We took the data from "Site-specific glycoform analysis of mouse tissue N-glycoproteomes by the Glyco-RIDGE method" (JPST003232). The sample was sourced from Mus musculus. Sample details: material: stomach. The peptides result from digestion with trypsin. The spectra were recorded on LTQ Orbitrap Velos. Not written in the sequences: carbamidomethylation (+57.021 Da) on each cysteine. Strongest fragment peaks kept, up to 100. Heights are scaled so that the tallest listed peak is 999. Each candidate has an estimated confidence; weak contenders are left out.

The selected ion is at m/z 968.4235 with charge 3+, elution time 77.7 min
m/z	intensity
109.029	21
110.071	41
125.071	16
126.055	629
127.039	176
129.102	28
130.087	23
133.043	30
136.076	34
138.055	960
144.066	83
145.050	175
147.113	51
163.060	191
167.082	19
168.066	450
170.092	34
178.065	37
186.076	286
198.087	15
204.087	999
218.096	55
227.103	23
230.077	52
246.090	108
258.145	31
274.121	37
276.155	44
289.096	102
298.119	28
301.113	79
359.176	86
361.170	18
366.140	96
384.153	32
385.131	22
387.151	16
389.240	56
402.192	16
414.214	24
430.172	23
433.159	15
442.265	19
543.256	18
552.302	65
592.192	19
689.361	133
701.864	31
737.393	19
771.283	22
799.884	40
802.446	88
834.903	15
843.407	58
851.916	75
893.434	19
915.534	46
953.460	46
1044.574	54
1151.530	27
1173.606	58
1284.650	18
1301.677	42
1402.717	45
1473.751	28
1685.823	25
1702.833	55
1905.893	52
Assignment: DNATQEEILHYLEK carrying about 1200 Da of N-glycan of unsettled composition
Conf.: 90%
Measured neutral mass: 2902.249 Da
Assignments: 147.113 is y1 +K | 276.155 is y2 +E | 389.240 is y3 +L | 552.302 is y4 +Y | 689.361 is y5 +H | 802.446 is y6 +L | 915.534 is y7 +I | 1044.574 is y8 +E | 1173.606 is y9 +E | 1301.677 is y10 +Q | 1402.717 is y11 +T | 701.864 is y11++ | 1473.751 is y12 +A | 230.077 is b2 +DN | 301.113 is b3 +A | 1151.530 is b10 | 129.102 is y1-H2O | 130.087 is y1-NH3 | 258.145 is y2-H2O | 1284.650 is y10-NH3 | 384.153 is b4-H2O | 385.131 is b4-NH3 | 771.283 is b7-NH3 | 138.055 is ox HexNAc fragment | 144.066 is ox HexNAc fragment | 168.066 is ox HexNAc-2H2O | 186.076 is ox HexNAc-H2O | 204.087 is ox HexNAc | 366.140 is ox HexHexNAc | 851.916 is Y0++ | 953.460 is Y1++ | 1702.833 is Y0 | 1905.893 is Y1 | 387.151 is internal QEE | 414.214 is internal LHY | 543.256 is internal HYLE | 110.071 is immonium H | 136.076 is immonium Y